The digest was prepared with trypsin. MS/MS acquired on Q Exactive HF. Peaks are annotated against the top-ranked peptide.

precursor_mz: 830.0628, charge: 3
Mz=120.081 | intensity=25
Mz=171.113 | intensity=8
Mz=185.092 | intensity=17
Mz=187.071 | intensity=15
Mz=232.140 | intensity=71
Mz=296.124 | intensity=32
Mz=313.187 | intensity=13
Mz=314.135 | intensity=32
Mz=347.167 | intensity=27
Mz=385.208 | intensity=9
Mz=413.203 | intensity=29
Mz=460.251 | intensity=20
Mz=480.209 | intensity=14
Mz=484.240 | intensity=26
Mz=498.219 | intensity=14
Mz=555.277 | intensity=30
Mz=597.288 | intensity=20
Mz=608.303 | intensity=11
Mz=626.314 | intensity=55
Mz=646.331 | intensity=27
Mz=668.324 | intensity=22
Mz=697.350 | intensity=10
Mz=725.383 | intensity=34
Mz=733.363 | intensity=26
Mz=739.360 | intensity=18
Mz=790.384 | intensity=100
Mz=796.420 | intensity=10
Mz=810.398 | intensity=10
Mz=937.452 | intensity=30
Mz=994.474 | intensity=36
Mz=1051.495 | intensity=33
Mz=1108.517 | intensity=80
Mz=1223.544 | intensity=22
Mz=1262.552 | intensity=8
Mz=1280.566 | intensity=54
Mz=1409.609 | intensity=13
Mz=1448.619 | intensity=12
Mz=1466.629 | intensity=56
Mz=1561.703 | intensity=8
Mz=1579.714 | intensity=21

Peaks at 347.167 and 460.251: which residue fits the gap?
Gap of 113.084 observed, consistent with residue mass 113.084 for leucine or isoleucine (L/I).

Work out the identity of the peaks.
{"y2 +GR": 232.140, "y3 +D": 347.167, "y4 +L": 460.251, "y5 +W": 646.331, "y6 +S": 733.363, "y7 +G": 790.384, "y8 +F": 937.452, "y9 +G": 994.474, "y10 +G": 1051.495, "y11 +G": 1108.517, "y12 +D": 1223.544, "y13 +G": 1280.566, "y14 +E": 1409.609, "y15 +G": 1466.629, "y16 +L": 1579.714, "b2 +[+42.0106]-AA": 185.092, "b5 +PSE": 498.219, "b6 +V": 597.288, "b7 +A": 668.324, "b8 +A": 739.360, "b9 +A": 810.398, "y13-H2O": 1262.552, "y15-H2O": 1448.619, "y16-H2O": 1561.703, "b5-H2O": 480.209, "internal VA": 171.113, "internal GE": 187.071, "internal PSE-H2O": 296.124, "internal VAAA": 313.187, "internal PSE": 314.135, "internal PSEV": 413.203, "internal PSEVA": 484.240, "internal PSEVAA": 555.277, "imm F": 120.081}

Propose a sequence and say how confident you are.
{"[+42.0106]-AAPSEVAAAVLGEGDGGGFGSWLDGR": "99%"}

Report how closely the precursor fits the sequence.
With a calculated m/z of 830.0628, the error comes to 0.0 ppm.

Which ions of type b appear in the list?
b2, b5, b6, b7, b8 and b9.

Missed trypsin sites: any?
It has none.